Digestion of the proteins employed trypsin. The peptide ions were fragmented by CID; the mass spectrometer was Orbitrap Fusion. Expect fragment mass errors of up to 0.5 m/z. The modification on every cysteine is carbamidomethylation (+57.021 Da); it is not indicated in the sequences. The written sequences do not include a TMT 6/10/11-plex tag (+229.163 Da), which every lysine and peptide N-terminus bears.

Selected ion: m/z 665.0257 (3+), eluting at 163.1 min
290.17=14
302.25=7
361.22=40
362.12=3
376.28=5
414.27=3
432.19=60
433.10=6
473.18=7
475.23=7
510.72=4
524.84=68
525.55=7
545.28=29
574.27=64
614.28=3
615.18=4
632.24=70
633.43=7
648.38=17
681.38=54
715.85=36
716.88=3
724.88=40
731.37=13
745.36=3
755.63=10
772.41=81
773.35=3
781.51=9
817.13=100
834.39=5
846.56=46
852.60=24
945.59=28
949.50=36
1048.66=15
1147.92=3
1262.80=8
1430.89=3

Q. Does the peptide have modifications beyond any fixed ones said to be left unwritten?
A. No.

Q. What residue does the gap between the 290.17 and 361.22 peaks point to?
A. Taking the difference yields 71.05, in agreement with alanine (A), residue mass 71.04.

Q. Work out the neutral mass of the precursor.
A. The value is 1992.055 Da, the product of (m/z − 1.00728) and 3.

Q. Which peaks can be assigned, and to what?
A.
290.17 y2+
361.22 y3+
362.12 y3+ isotope
414.27 y4-H2O+
432.19 y4+
433.10 y4+ isotope
473.18 y9++
475.23 b6++
524.84 b7++
545.28 y5+
574.27 b8++
614.28 y6-H2O+
632.24 y6+ or b9++
648.38 b4+
681.38 b10++
715.85 b11-H2O++
724.88 b11++
731.37 y7+
772.41 b12-H2O++
781.51 b12++
817.13 b13++
834.39 b5+
846.56 y8+
852.60 b14++
945.59 y9+
949.50 b6+
1048.66 b7+
1262.80 b9+
1430.89 b11-H2O+

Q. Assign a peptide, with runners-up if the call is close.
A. TLGFWDVVDVSLAADR
How sure: near certain

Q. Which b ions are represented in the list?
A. b4, b5, b6, b7, b8, b9, b10, b11, b12, b13 and b14.